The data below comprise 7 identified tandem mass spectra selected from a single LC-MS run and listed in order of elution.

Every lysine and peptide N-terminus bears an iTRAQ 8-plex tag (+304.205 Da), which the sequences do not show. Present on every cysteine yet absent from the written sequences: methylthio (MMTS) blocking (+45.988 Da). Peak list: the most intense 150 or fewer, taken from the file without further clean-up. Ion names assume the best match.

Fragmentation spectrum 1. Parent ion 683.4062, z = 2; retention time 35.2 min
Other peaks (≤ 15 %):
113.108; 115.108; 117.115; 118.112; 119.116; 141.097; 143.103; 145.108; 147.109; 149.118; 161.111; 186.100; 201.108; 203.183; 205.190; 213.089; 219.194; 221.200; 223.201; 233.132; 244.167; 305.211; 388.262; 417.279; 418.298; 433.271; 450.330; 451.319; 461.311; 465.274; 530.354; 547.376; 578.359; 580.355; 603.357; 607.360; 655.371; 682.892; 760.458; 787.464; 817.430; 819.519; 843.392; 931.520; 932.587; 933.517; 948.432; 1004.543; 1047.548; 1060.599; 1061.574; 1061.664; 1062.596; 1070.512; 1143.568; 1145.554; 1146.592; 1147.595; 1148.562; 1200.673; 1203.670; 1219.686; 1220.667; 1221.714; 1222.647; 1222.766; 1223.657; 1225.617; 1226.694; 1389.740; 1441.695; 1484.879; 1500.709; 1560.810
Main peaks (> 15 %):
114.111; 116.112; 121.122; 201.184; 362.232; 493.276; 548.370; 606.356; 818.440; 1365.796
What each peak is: 451.319: y1 +K, 548.370: y2 +P, 760.458: y4 +PD, 362.232: b1 +G, 493.276: b2 +M, 606.356: b3 +L, 818.440: b5 +PD, 465.274: a2, 578.359: a3, 1365.796: prec, 213.089: PD internal, 305.211: whole tag, 113.108: tag reporter, 114.111: tag reporter, 115.108: tag reporter, 116.112: tag reporter, 117.115: tag reporter, 118.112: tag reporter, 119.116: tag reporter, 121.122: tag reporter, 607.360: b3 isotope
Candidates:
  GMLPDPK, probability 95%
Monoisotopic mass: 1364.7947 Da
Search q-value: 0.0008
Residues whose order the peaks leave open: P4-D5

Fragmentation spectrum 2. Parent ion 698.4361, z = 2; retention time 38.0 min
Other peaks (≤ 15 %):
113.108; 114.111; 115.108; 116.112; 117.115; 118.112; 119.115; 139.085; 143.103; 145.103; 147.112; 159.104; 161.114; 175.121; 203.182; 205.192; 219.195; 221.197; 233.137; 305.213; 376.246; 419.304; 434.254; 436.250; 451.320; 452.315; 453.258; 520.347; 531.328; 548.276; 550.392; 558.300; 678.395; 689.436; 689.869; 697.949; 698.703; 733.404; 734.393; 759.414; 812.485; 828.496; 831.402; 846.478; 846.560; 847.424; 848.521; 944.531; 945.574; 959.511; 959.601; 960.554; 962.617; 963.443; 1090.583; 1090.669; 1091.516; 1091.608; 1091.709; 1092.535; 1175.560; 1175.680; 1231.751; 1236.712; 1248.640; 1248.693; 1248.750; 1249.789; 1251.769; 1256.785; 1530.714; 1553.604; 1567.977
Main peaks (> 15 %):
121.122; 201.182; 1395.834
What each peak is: 451.320: y1 +K, 550.392: y2 +V, 962.617: y6, 434.254: b1 +E, 733.404: b4 +GLE, 846.478: b5 +I, 945.574: b6 +V, 689.436: prec-H2O++, 305.213: whole tag, 113.108: tag reporter, 114.111: tag reporter, 115.108: tag reporter, 116.112: tag reporter, 117.115: tag reporter, 118.112: tag reporter, 119.115: tag reporter, 121.122: tag reporter
Candidates:
  EGLEIVK, probability 85%
Monoisotopic mass: 1394.8594 Da
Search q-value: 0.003
Residues whose order the peaks leave open: G2-E4

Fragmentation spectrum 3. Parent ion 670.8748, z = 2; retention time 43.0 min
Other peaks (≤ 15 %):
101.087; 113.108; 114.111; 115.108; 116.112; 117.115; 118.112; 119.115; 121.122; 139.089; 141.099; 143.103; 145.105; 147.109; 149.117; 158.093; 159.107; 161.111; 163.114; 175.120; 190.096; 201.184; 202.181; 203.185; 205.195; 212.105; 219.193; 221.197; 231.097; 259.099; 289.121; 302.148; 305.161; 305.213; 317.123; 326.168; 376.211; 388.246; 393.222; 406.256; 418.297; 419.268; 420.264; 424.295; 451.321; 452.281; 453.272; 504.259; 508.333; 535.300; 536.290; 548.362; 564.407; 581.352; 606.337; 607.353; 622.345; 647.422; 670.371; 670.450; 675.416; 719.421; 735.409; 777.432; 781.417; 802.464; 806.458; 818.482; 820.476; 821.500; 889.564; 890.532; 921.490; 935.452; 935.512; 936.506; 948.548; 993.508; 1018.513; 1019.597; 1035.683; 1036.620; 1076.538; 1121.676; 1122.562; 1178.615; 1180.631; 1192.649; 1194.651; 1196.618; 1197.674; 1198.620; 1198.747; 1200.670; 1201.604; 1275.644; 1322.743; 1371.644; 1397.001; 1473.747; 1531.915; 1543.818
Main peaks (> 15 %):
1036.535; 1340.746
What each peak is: 175.120: y1 +R, 393.222: y3 +AF, 735.409: y6 +LTQ, 806.458: y7 +A, 935.512: y8 +E, 406.256: b1 +T, 535.300: b2 +E, 606.337: b3 +A, 719.421: b4 +L, 820.476: b5 +T, 948.548: b6 +Q, 158.093: y1-NH3, 305.161: y2-NH3, 504.259: y4-NH3, 802.464: b5-H2O, 1340.746: prec, 305.213: whole tag, 113.108: tag reporter, 114.111: tag reporter, 115.108: tag reporter, 116.112: tag reporter, 117.115: tag reporter, 118.112: tag reporter, 119.115: tag reporter, 121.122: tag reporter
Candidates:
  TEALTQAFR, probability 90%
Monoisotopic mass: 1339.7403 Da
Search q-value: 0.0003
Residues whose order the peaks leave open: A7-F8

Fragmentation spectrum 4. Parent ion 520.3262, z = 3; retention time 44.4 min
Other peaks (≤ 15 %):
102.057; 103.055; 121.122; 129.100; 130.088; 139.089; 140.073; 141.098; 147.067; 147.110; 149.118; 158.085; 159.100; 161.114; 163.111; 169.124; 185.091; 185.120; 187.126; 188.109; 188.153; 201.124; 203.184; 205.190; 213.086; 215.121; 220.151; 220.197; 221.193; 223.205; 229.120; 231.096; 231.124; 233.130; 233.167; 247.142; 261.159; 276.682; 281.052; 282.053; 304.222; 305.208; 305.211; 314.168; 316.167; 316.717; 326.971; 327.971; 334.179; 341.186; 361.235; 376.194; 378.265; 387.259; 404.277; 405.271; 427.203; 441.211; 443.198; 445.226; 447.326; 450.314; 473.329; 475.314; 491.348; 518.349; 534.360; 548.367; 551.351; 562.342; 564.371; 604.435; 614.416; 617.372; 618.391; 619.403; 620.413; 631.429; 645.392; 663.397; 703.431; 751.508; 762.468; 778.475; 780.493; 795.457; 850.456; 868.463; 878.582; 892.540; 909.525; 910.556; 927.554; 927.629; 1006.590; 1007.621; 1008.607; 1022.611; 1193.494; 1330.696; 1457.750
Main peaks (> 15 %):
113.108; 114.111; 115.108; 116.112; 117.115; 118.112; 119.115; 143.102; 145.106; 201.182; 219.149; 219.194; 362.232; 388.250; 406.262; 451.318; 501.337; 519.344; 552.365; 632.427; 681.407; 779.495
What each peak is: 451.318: y1 +K, 552.365: y2 +T, 276.682: y2++, 681.407: y3 +E, 927.554: y5 +FV, 406.262: b1 +T, 632.427: b3 +II, 779.495: b4 +F, 1007.621: b6 +VE, 534.360: y2-H2O, 663.397: y3-H2O, 762.468: y4-H2O, 909.525: y5-H2O, 1022.611: y6-H2O, 501.337: b2-H2O, 614.416: b3-H2O, 378.265: a1, 491.348: a2, 604.435: a3, 201.124: VE-CO internal, 213.086: ET-H2O internal, 219.149: FV-CO internal, 229.120: VE internal, 231.096: ET internal, 247.142: FV internal, 261.159: IF internal, 305.211: whole tag, 113.108: tag reporter, 114.111: tag reporter, 115.108: tag reporter, 116.112: tag reporter, 117.115: tag reporter, 118.112: tag reporter, 119.115: tag reporter, 121.122: tag reporter, 220.151: FV-CO internal isotope, 780.493: b4 isotope
Candidates:
  TIIFVETK, probability 99%
Monoisotopic mass: 1557.9592 Da
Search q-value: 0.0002
Residues whose order the peaks leave open: none

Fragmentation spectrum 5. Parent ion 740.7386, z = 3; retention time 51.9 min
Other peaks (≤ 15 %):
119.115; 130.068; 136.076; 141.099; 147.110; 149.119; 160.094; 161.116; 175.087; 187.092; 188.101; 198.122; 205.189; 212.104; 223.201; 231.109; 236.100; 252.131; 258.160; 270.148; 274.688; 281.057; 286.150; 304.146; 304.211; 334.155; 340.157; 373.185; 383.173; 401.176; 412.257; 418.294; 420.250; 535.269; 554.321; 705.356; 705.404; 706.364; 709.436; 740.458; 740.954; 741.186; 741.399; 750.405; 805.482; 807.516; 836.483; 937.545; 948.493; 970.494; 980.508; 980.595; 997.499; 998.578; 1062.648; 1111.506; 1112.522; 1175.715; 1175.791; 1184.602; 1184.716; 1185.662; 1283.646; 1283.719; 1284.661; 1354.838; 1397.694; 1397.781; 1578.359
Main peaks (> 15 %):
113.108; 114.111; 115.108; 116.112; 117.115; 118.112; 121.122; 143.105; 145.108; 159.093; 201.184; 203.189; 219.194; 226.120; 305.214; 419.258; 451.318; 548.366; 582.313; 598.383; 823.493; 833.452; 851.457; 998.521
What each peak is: 451.318: y1 +K, 598.383: y2 +F, 823.493: y4 +PQ, 412.257: y4++, 937.545: y5 +N, 419.258: b1 +N, 582.313: b2 +Y, 750.405: b4 +PA, 851.457: b5 +T, 998.521: b6 +F, 1184.602: b7 +W, 1283.646: b8 +V, 1397.694: b9 +N, 805.482: y4-H2O, 833.452: b5-H2O, 980.508: b6-H2O, 554.321: a2, 198.122: PQ-CO internal, 212.104: NP internal, 226.120: PQ internal, 334.155: FW internal, 373.185: PQF internal, 136.076: immonium Y, 159.093: immonium W, 305.214: whole tag, 113.108: tag reporter, 114.111: tag reporter, 115.108: tag reporter, 116.112: tag reporter, 117.115: tag reporter, 118.112: tag reporter, 119.115: tag reporter, 121.122: tag reporter
Candidates:
  NYPATFWVNPQFK, probability 99%
Monoisotopic mass: 2219.1989 Da
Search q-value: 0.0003
Residues whose order the peaks leave open: P3-A4, P10-Q11

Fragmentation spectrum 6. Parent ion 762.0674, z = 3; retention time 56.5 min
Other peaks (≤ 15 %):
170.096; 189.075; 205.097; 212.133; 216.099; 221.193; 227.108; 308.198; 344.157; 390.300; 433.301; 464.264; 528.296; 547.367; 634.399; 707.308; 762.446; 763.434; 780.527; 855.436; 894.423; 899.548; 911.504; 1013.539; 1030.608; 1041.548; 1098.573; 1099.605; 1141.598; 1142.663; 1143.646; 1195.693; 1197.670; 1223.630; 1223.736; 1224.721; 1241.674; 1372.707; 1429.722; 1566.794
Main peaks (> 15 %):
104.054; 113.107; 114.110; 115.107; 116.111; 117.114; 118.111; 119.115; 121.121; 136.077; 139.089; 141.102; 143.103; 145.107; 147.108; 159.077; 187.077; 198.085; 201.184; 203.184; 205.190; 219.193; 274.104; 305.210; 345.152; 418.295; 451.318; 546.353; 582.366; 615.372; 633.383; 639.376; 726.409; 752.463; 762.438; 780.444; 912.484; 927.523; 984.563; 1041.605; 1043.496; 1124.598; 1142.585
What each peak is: 451.318: y1 +K, 582.366: y2 +M, 639.376: y3 +G, 726.409: y4 +S, 855.436: y5 +E, 912.484: y6 +G, 1043.496: y7 +M, 1142.585: y8 +V, 418.295: b1 +L, 546.353: b2 +Q, 633.383: b3 +S, 780.444: b4 +F, 927.523: b5 +F, 984.563: b6 +G, 1041.548: b7 +G, 1241.674: b9 +TV, 1372.707: b10 +M, 1429.722: b11 +G, 615.372: b3-H2O, 1124.598: b8-H2O, 390.300: a1, 752.463: a4, 159.077: GT internal, 198.085: QS-H2O internal, 205.097: FG internal, 216.099: QS internal, 274.104: GES internal, 104.054: immonium M, 305.210: whole tag, 113.107: tag reporter, 114.110: tag reporter, 115.107: tag reporter, 116.111: tag reporter, 117.114: tag reporter, 118.111: tag reporter, 119.115: tag reporter, 121.121: tag reporter
Candidates:
  LQSFFGGTVMGESGMK, probability 99%
Monoisotopic mass: 2283.1853 Da
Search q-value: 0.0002
Residues whose order the peaks leave open: none

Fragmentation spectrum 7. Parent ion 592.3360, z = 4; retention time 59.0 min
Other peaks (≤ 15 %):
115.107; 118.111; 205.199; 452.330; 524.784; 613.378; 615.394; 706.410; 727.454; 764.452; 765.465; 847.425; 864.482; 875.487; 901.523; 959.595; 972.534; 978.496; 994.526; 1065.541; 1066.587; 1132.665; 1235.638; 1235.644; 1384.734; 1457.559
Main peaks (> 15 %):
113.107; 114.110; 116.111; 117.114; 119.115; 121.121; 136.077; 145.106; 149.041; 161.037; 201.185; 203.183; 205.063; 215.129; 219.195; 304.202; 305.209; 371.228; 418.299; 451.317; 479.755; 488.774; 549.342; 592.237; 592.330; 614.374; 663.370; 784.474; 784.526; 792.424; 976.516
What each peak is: 451.317: y1 +K, 614.374: y2 +Y, 727.454: y3 +I, 784.474: y4 +G, 418.299: b1 +L, 549.342: b2 +M, 663.370: b3 +N, 792.424: b4 +E, 994.526: b6 +TT, 1065.541: b7 +A, 1235.644: b9 +VA, 976.516: b6-H2O, 592.330: prec++++, 136.077: immonium Y, 305.209: whole tag, 113.107: tag reporter, 114.110: tag reporter, 115.107: tag reporter, 116.111: tag reporter, 117.114: tag reporter, 118.111: tag reporter, 119.115: tag reporter, 121.121: tag reporter
Candidates:
  LMNETTAVALAYGIYK, probability 99%
Monoisotopic mass: 2365.3177 Da
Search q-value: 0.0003
Residues whose order the peaks leave open: V8-A9, L10-Y12

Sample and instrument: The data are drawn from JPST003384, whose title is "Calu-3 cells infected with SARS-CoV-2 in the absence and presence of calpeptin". Taxonomy: Homo sapiens. The enzyme used for digestion was trypsin. Source instrument: TripleTOF 5600.